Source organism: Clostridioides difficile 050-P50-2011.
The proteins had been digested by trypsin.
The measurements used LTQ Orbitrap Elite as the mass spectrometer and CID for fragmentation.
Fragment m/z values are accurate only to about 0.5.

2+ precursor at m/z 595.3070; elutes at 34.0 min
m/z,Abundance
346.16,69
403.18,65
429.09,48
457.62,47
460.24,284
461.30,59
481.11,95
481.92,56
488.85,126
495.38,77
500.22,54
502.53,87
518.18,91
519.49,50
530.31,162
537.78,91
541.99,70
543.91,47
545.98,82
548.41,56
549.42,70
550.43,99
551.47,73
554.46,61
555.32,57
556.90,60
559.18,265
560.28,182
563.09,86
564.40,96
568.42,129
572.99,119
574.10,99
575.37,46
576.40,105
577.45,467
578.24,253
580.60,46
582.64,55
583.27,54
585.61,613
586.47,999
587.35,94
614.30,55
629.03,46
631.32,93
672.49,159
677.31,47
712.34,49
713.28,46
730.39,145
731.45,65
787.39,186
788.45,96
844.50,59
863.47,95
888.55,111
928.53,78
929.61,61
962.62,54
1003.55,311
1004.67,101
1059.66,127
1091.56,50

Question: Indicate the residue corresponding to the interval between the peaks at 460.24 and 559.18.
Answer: The residue mass of valine (V) is 99.07, which matches the gap of 98.94.

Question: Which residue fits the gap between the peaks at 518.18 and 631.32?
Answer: The residue mass of leucine or isoleucine (L/I) is 113.08, which matches the gap of 113.14.

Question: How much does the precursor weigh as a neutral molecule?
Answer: Taking the proton mass 1.00728 off the m/z and then multiplying by 2 gives 1188.599 Da.

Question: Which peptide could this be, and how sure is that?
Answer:
  VSDTDLVNGAAK: very strong, 99%

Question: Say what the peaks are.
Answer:
  346.16 y4
  403.18 b4
  460.24 y5
  461.30 y5 iso1
  500.22 b5-18
  502.53 y10^2
  518.18 b5
  545.98 y11^2
  559.18 y6
  586.47 prec-18^2
  631.32 b6
  672.49 y7
  712.34 b7-18
  730.39 b7
  731.45 b7 iso1
  787.39 y8
  788.45 y8 iso1
  844.50 b8
  888.55 y9
  1003.55 y10
  1004.67 y10 iso1

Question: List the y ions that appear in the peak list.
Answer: y4, y5, y6, y7, y8, y9, y10 and y11.

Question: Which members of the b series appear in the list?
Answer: b4, b5, b6, b7 and b8.